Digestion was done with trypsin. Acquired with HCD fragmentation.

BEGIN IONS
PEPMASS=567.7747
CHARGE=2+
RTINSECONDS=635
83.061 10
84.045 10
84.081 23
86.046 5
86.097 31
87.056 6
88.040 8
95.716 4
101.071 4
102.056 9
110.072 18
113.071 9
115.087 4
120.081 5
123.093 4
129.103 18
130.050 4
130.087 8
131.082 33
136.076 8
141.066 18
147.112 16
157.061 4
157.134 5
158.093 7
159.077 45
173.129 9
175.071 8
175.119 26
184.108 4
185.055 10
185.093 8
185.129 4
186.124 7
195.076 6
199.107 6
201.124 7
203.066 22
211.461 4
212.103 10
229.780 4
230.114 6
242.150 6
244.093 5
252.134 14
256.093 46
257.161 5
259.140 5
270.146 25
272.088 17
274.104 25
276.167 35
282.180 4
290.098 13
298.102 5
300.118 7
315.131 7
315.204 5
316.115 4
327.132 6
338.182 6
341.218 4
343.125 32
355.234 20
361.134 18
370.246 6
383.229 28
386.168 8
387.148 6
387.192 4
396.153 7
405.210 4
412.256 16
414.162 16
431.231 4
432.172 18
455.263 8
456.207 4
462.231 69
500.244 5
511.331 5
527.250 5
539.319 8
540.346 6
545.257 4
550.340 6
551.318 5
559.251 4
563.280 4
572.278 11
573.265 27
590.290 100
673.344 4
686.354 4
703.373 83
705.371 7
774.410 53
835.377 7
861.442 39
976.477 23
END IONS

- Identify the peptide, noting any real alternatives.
  ASDSAIQGETR
Reliability: 99%

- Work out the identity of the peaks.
  175.119 y1 | 276.167 y2 | 405.210 y3 | 462.231 y4 | 590.290 y5 | 703.373 y6 | 774.410 y7 | 861.442 y8 | 976.477 y9 | 159.077 b2 | 274.104 b3 | 361.134 b4 | 432.172 b5 | 545.257 b6 | 158.093 y1-NH3 | 259.140 y2-NH3 | 572.278 y5-H2O | 573.265 y5-NH3 | 686.354 y6-NH3 | 141.066 b2-H2O | 256.093 b3-H2O | 343.125 b4-H2O | 414.162 b5-H2O | 527.250 b6-H2O | 131.082 a2 | 157.134 internal AI-CO | 175.071 internal SD-CO | 185.055 internal SD-H2O | 185.129 internal AI | 203.066 internal SD | 242.150 internal IQ | 272.088 internal SDS-H2O | 290.098 internal SDS | 315.131 internal QGE | 84.045 immonium E-H2O | 86.097 immonium L/I | 88.040 immonium D | 101.071 immonium Q | 102.056 immonium E

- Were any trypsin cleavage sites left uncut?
  No missed cleavages.

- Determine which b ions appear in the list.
  b2, b3, b4, b5 and b6.

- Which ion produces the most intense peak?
  What appears at m/z 590.290 is y5, namely the last 5 residues (QGETR), charge 1+.